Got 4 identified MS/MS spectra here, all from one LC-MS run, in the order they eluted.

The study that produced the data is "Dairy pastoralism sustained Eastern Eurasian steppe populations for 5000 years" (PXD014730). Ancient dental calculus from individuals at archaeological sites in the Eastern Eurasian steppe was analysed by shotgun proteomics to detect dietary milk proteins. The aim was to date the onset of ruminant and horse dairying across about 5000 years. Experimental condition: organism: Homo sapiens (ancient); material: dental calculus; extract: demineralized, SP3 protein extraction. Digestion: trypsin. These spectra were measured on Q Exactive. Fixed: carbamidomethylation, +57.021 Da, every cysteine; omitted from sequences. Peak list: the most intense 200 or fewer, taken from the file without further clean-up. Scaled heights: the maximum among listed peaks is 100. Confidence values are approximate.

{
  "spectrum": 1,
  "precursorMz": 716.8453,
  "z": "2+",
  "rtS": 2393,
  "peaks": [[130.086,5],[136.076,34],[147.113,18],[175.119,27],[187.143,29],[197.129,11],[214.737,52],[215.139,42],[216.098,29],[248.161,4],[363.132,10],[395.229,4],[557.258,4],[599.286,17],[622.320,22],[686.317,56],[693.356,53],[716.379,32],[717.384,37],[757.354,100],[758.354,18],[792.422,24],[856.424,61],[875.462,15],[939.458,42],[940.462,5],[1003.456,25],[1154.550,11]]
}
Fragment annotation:
- 757.354: y(7)
- 856.424: y(8)
- 686.317: y(6)
- 693.356: y(7)-CH4SO
- 215.139: b(2)
- 939.458: y(9)-CH4SO
- 216.098: int(SQ)
- 187.143: a(2)
- 1003.456: y(9)
- 792.422: y(8)-CH4SO
- 622.320: y(6)-CH4SO
- 758.354: y(7) M+1
- 147.113: y(1)
- 599.286: y(5)
- 197.129: b(2)-H2O
- 1154.550: y(11)-CH4SO
- 363.132: int(SQM(ox))
- 940.462: y(9)-CH4SO M+1
- 130.086: y(1)-NH3
- 395.229: y(3)
- 557.258: y(10)-H2O++
- 248.161: y(2)
Ranked matches:
1. LTSQM(ox)VASGM(ox)FTK (confidence 99%)
Modified residues: oxidation on M5 and oxidation on M10
Mass error: +1.6 ppm
Intensity explained: 75%
Observed mass: 1431.676 Da

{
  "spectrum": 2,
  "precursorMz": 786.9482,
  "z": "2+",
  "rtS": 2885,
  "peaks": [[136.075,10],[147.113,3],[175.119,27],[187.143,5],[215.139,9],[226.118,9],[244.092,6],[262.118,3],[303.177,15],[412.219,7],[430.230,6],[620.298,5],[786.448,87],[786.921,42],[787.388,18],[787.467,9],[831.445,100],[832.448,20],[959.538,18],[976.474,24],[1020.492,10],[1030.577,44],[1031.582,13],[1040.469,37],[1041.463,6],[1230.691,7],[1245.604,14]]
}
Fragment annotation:
- 831.445: y(8)
- 1030.577: y(10)
- 175.119: y(1)
- 832.448: y(8) M+1
- 959.538: y(9)
- 1031.582: y(10) M+1
- 215.139: b(2)
- 1230.691: y(12)
- 412.219: b(4)-H2O
- 430.230: b(4)
- 187.143: a(2)
- 262.118: int(FGG)
Ranked matches:
1. LTQSIAKPAVQFGGR (confidence 99%)
Modified residues: none
Mass error: +2.2 ppm
Intensity explained: 47%
Observed mass: 1571.882 Da

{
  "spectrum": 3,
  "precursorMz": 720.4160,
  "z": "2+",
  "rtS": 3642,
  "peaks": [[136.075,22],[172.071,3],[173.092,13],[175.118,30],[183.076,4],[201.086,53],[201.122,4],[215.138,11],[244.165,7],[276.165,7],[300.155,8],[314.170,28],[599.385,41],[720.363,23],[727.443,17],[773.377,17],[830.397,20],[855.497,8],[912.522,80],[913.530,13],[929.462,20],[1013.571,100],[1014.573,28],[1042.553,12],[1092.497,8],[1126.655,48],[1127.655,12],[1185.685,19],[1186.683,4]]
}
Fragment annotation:
- 1013.571: y(9)
- 912.522: y(8)
- 201.086: b(2)
- 1126.655: y(10)
- 599.385: y(5)
- 175.118: y(1)
- 1014.573: y(9) M+1
- 314.170: b(3)
- 727.443: y(6)
- 913.530: y(8) M+1
- 173.092: a(2)
- 1127.655: y(10) M+1
- 215.138: int(LT)
- 855.497: y(7)
- 276.165: y(2)
- 183.076: b(2)-H2O
Ranked matches:
1. EAILTGQQPLLTR (confidence 99%)
Modified residues: none
Mass error: +2.1 ppm
Intensity explained: 75%
Observed mass: 1438.817 Da

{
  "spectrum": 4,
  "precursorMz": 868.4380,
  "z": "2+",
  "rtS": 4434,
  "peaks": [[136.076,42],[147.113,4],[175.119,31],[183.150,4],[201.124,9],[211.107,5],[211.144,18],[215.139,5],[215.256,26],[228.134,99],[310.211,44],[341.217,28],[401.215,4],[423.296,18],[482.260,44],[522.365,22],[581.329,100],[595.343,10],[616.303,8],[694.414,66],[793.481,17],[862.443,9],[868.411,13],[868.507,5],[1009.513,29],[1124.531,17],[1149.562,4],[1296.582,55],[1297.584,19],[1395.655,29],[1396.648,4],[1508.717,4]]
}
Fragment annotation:
- 228.134: b(2)
- 1296.582: y(11)
- 175.119: y(1)
- 1395.655: y(12)
- 1009.513: y(8)
- 341.217: b(3)
- 1297.584: y(11) M+1
- 1124.531: y(9)
- 201.124: int(VT)
- 862.443: y(7)
- 616.303: y(5)
- 211.107: b(2)-NH3
- 401.215: y(3)
- 1508.717: y(13)
- 1396.648: y(12) M+1
Ranked matches:
1. VQLVGDDFFVTNPER (confidence 99%)
Modified residues: none
Mass error: +2.2 ppm
Intensity explained: 44%
Observed mass: 1734.861 Da